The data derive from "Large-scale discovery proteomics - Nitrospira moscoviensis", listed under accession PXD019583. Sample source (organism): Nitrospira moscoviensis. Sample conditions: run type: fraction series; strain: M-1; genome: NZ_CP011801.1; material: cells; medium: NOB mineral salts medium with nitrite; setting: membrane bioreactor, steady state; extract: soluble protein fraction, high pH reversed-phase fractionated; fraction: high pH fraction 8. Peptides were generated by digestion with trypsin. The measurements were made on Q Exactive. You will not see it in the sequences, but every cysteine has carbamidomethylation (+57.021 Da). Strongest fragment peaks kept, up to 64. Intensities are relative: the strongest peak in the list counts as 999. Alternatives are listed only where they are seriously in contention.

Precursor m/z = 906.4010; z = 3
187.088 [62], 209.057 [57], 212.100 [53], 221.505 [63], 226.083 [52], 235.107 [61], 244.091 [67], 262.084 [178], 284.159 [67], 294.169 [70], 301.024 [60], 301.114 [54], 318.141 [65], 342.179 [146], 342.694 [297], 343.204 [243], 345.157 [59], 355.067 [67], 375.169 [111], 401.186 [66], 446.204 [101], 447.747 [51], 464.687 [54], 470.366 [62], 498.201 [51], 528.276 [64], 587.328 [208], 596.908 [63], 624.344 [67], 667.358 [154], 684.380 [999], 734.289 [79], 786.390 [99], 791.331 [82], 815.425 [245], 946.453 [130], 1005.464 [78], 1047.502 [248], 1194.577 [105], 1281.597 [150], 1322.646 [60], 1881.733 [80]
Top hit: TCLACQTAVQDGMSFTMMPPFPAR (confidence 99%)
Formula: C115H181N31O35S5; Calculated mass: 2716.1940 Da; Precursor mass error: -4.7 ppm; Share of listed intensity explained: 74%; Backbone bonds with an ion: 13 of 23; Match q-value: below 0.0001; Protein: Ferredoxin (NITMOv2_0694, A0A0K2G870); Residues: 77-100; Species: Nitrospira moscoviensis; Precursor neutral mass: 2716.181 Da; Residues the ladder does not order: T1-C2, C5-Q6, T7-V9, Q10-M13, P20-F21, P22-R24
Interpreted peaks: y3 +PAR (343.204); y5 +PF (587.328); y5 2+ (294.169); y6 +P (684.380); y6 2+ (342.694); y7 +M (815.425); y8 +M (946.453); y9 +T (1047.502); y10 +F (1194.577); y11 +S (1281.597); b2 +TC (262.084); b3 +L (375.169); b4 +A (446.204); b6 +CQ (734.289); b9 +TAV (1005.464); y6-NH3 (667.358); int. SF (235.107); int. QD (244.091); int. QDG (301.114); int. PPF (342.179); int. CLA (345.157)